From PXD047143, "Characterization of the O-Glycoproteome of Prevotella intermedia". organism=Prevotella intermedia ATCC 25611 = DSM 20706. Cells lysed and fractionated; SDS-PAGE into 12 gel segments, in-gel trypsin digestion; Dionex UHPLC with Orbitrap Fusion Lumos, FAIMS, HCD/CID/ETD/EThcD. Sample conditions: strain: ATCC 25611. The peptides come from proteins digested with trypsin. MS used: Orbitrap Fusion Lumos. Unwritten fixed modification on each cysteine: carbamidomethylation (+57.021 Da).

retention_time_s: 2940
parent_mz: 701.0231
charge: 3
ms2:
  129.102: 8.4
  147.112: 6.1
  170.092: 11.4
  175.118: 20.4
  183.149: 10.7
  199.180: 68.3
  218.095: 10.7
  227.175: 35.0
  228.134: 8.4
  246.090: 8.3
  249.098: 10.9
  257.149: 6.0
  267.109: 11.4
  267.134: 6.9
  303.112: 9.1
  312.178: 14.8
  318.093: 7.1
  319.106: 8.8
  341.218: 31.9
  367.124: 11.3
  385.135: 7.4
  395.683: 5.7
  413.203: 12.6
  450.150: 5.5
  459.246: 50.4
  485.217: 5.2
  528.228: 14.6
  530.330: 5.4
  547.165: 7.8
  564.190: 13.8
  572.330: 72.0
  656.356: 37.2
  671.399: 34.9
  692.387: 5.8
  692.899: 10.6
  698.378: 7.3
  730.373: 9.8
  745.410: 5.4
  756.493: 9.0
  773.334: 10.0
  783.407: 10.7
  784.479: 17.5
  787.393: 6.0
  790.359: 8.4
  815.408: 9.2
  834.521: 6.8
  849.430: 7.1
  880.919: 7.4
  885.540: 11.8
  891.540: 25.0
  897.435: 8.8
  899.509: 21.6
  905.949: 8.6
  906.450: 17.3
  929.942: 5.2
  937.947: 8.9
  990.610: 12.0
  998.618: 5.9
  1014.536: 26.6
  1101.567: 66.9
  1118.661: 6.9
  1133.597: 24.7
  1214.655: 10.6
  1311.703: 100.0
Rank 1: LLNMGNM[Oxidation]PLSDDLVIFHR
Probability: 0.95
Formula: C92H149N25O27S2 | Matched intensity: 72% | Observed mass: 2100.047 Da | Order not fixed by the main ion series: G5-M7
Labelled peaks:
1311.703 y11
572.330 y4
199.180 a2
1101.567 y9
459.246 y3
656.356 y11^2+
227.175 b2
671.399 y5
341.218 b3
1014.536 y8
899.509 y7
175.118 y1
784.479 y6
906.450 y16-CH4SO^2+ isotope
312.178 y2
528.228 int PLSDD
413.203 int PLSD
218.095 int NM-CO
783.407 y14-CH4SO^2+
1214.655 y10
773.334 b7-NH3
815.408 y14^2+
303.112 int NMG
937.947 y16^2+
319.106 int GNM[Oxidation]
905.949 y16-CH4SO^2+
228.134 int LN
790.359 b7
246.090 int NM
880.919 y15^2+
318.093 int SDD
450.150 int MGNM[Oxidation]